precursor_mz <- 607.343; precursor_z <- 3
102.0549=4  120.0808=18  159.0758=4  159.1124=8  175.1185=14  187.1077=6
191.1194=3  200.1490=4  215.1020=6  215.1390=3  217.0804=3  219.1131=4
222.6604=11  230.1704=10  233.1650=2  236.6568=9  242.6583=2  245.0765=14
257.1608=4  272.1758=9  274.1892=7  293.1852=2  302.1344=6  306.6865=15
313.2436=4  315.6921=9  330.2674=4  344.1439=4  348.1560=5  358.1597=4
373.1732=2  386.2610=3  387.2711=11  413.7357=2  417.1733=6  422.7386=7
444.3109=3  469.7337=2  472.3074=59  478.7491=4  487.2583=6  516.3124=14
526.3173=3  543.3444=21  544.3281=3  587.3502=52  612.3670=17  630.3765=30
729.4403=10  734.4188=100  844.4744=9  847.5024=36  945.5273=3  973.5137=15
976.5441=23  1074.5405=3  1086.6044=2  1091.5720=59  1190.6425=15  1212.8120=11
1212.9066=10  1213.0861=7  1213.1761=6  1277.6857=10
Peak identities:
102.0549 → imm. E
120.0808 → imm. F
159.0758 → int. AS
159.1124 → int. SV-CO
175.1185 → y1
187.1077 → int. SV
191.1194 → int. FA-CO
215.1020 → int. VD
217.0804 → int. DE-CO
219.1131 → int. FA
230.1704 → whole tag
236.6568 → b2^2
245.0765 → int. DE
257.1608 → y2-NH3
272.1758 → b3^2
274.1892 → y2
302.1344 → int. SVD
306.6865 → b4-H2O^2
315.6921 → b4^2
344.1439 → int. VDE
348.1560 → int. FAE
358.1597 → int. DEL
373.1732 → int. ASVD
387.2711 → y3
413.7357 → b6-H2O^2
422.7386 → b6^2
444.3109 → a2
472.3074 → b2
478.7491 → b7-NH3^2
487.2583 → b7^2
516.3124 → y4
526.3173 → b3-NH3
543.3444 → b3
587.3502 → y5
612.3670 → b4-H2O
630.3765 → b4
729.4403 → b5
734.4188 → y6
844.4744 → b6
847.5024 → y7
973.5137 → b7
976.5441 → y8
1074.5405 → y9-NH3
1086.6044 → b8
1091.5720 → y9
1190.6425 → y10
Best hit: NK(tmt)ASVDELFAEIVR (confidence 0.99)
Mods: a TMT 6/10/11-plex tag on K2
Monoisotopic mass: 1819.0043 Da
Cleavages seen: 12 of 13
From protein: Ras-related protein Rap-2b (Rap2b, P61226)
Position in protein: 149-162
Neutral mass: 1819.007 Da
Residues the ladder does not order: N1-K2

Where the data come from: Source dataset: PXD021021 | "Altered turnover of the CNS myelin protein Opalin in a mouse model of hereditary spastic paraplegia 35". The sample was obtained from Mus musculus. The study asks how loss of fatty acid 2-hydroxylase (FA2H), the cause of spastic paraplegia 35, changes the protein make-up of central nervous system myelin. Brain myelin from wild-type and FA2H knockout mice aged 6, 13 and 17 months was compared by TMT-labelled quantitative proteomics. The sample: material: brain myelin; mixed conditions: wild type and FA2H knockout at 6, 13 and 17 months. Protein digestion was performed with trypsin. Measurements were performed with LTQ Orbitrap Velos as the instrument. Fragments with a clear isotope pattern were recalculated as singly charged ions.